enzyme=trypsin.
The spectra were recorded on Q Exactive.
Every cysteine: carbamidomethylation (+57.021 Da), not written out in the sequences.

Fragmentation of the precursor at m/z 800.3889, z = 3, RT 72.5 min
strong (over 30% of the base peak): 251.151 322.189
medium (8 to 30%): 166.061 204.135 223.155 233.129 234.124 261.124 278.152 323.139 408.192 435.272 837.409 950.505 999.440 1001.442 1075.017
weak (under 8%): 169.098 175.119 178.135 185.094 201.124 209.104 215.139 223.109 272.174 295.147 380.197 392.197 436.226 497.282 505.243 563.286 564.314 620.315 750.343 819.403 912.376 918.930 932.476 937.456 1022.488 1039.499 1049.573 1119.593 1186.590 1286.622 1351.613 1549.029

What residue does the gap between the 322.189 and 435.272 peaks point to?
The peaks are 113.083 apart, matching leucine or isoleucine (L/I) with residue mass 113.084.

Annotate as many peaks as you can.
251.151 = b2; 322.189 = b3; 223.155 = a2; 408.192 = y4; 837.409 = b8; 1075.017 = y21++; 1001.442 = y10; 204.135 = y2; 950.505 = b9; 435.272 = b4; 564.314 = b5; 937.456 = y10-CH4SO; 1286.622 = y13-CH4SO; 215.139 = TI internal; 1039.499 = y20++; 750.343 = y8; 1049.573 = b10; 819.403 = b8-H2O; 209.104 = HA internal

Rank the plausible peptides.
#1 LHALEGDTIVSYVHNAAAEGM[Oxidation]GK | probable, 90%